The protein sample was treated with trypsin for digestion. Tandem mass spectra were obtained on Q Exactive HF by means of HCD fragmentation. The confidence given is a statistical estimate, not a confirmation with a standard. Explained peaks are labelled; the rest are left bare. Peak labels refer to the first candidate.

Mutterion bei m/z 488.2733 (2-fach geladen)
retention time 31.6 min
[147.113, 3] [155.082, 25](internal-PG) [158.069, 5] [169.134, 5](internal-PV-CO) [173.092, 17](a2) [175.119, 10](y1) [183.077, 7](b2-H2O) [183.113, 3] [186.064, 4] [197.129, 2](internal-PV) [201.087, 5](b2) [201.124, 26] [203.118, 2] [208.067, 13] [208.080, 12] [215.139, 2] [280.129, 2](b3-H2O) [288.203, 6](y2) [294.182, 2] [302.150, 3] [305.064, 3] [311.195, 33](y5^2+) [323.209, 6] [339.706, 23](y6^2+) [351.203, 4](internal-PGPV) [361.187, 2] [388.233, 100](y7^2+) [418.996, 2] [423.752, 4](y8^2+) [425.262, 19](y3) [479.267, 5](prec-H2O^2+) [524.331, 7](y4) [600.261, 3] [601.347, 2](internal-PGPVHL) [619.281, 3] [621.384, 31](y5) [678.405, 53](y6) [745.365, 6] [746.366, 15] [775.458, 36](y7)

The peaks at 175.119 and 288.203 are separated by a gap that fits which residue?
The peaks are 113.084 apart, matching leucine or isoleucine (L/I) with residue mass 113.084.

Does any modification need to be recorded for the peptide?
No, nothing to report.

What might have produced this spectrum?
EAPGPVHLR
Match confidence: 0.99

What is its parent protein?
P-selectin glycoprotein ligand 1 (Selplg, Q62170), residues 30 to 38.

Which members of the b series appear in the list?
b2.